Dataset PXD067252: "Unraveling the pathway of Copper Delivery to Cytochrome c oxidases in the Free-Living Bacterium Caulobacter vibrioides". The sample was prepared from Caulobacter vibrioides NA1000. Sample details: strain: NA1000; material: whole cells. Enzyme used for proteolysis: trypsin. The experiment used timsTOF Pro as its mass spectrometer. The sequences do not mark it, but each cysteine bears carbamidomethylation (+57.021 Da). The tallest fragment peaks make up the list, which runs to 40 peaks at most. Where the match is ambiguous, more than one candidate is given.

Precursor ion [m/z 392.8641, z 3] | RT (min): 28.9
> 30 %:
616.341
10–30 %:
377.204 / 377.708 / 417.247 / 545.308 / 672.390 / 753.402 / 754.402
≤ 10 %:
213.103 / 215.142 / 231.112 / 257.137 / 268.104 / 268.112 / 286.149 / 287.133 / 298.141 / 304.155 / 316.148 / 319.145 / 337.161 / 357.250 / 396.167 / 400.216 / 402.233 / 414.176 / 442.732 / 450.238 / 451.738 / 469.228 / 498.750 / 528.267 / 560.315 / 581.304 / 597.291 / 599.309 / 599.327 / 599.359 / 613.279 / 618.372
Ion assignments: y3 (417.247), y4 (545.308), y5 (616.341), y6 (753.402), y6(2+) (377.204), y2-18 (286.149), y2-17 (287.133), y3-17 (400.216), y5-17 (599.309), int HAQ (337.161), int EFH-18 (396.167), int EFH (414.176)
Top hit: FEFHAQIER, near certain
Molecular formula: C54H77N15O15
Monoisotopic mass: 1175.5724 Da
Mass error: -1.6 ppm
Protein match: site-specific DNA-methyltransferase (adenine-specific) (CCNA_00656, A0A0H3C6A9)
Residues: 116-124
Neutral mass: 1175.570 Da
Stretches of unproven order: F1-F3, I7-R9